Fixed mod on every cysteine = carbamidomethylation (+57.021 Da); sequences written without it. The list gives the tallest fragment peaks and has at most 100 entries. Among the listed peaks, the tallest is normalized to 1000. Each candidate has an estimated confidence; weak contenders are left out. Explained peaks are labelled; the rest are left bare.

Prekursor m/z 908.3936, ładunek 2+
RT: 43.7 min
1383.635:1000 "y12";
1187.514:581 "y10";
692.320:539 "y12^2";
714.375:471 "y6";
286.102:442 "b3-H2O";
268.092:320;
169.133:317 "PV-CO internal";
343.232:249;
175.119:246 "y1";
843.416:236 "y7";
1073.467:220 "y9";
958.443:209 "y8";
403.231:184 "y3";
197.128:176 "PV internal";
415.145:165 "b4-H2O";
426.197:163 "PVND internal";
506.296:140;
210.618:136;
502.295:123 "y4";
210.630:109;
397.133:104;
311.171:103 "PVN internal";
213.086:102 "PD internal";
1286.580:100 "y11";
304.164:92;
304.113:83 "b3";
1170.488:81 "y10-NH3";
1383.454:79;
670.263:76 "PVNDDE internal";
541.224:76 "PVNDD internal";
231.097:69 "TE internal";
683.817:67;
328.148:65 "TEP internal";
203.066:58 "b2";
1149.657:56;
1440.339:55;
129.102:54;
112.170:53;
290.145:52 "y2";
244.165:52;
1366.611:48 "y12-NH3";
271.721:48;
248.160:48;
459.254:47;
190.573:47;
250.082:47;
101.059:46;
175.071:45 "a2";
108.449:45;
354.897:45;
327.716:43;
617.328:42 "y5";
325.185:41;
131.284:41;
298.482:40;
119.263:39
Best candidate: DSTEPVNDDEPDVLDR
Reliability: 99%
Chemical formula: C73H114N20O34 | Theoretical neutral mass: 1814.7806 Da | Precursor error: -4.4 ppm | Intensity explained: 74% | From protein: Zinc finger RNA-binding protein-like (LOC116290562, A0A6P8HAJ9) | Position in protein: 840-855 | Precursor neutral mass: 1814.773 Da | Order not fixed by the main ion series: D1-S2

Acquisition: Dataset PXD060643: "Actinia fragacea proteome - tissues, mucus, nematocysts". Species sampled: Actinia fragacea. Sample details: material: nematocysts; extract: SDT buffer protein extract, trypsin digest. The protease here was trypsin. The instrument used was Q Exactive HF.